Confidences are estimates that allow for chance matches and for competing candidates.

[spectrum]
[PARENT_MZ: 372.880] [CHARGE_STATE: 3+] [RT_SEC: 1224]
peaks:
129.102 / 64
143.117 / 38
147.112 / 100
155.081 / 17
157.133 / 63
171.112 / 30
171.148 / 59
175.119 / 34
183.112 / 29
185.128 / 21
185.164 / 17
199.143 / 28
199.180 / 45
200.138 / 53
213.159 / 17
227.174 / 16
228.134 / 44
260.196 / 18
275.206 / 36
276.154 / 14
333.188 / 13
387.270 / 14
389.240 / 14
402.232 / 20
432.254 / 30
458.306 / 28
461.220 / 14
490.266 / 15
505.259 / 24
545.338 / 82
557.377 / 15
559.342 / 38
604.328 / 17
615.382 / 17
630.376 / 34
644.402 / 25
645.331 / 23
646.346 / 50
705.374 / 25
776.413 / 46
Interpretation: INLATVDDKK, probability 0.99
Chemical formula: C48H85N13O17 | Calculated monoisotopic mass: 1115.6186 Da | Bond coverage: 7 of 9 | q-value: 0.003 | Neutral mass: 1115.618 Da
Assigned peaks:
| m/z | ion |
|---|---|
| 129.102 | y1-H2O |
| 147.112 | y1 |
| 200.138 | a2 |
| 228.134 | b2 |
| 275.206 | y2 |
| 505.259 | y4 |
| 604.328 | y5 |
| 705.374 | y6 |
| 776.413 | y7 |

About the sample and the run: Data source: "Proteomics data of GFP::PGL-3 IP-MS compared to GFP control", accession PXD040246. This sample is of Caenorhabditis elegans origin. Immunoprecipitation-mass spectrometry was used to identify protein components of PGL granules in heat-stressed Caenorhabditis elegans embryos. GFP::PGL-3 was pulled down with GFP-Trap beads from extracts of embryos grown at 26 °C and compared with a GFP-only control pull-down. The sample: material: embryos; treatment: heat stress (26 °C); extract: GFP-Trap immunoprecipitation. Proteins were digested with trypsin. Acquired on Orbitrap Exploris 480 with HCD.